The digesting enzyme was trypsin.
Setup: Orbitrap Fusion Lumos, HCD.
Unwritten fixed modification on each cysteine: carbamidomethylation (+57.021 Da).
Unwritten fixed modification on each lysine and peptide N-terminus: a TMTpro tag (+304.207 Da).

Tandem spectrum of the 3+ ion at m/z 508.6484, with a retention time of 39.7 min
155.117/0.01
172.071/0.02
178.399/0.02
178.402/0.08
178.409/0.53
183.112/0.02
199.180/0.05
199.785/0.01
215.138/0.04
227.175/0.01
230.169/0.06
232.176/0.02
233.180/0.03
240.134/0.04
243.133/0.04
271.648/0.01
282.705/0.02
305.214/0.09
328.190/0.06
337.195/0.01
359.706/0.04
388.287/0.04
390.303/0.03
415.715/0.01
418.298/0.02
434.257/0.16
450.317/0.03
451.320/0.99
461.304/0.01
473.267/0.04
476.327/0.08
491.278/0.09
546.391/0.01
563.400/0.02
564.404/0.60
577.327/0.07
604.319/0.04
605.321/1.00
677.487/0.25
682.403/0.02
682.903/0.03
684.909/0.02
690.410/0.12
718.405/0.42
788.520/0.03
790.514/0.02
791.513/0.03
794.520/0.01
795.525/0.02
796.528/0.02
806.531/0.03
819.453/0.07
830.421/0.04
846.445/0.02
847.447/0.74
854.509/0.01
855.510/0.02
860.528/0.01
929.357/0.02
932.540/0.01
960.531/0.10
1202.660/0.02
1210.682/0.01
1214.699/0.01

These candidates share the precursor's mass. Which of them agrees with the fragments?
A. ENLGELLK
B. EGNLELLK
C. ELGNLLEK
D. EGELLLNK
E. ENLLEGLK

B = EGNLELLK. The number of matched b and y ions is 9 for A, 11 for B, 4 for C, 3 for D and 5 for E.

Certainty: firm
Fragment matches:
172.071	internal GN
199.180	internal LL-CO
215.138	internal LE-CO
227.175	internal LL
243.133	internal LE
282.705	y2²⁺
305.214	intact tag
434.257	b1
451.320	y1
473.267	b2-H2O
491.278	b2
546.391	y2-H2O
564.404	y2
577.327	a3
605.321	b3
677.487	y3
690.410	a4
718.405	b4
788.520	y4-H2O
806.531	y4
819.453	a5
830.421	b5-NH3
847.447	b5
932.540	a6
960.531	b6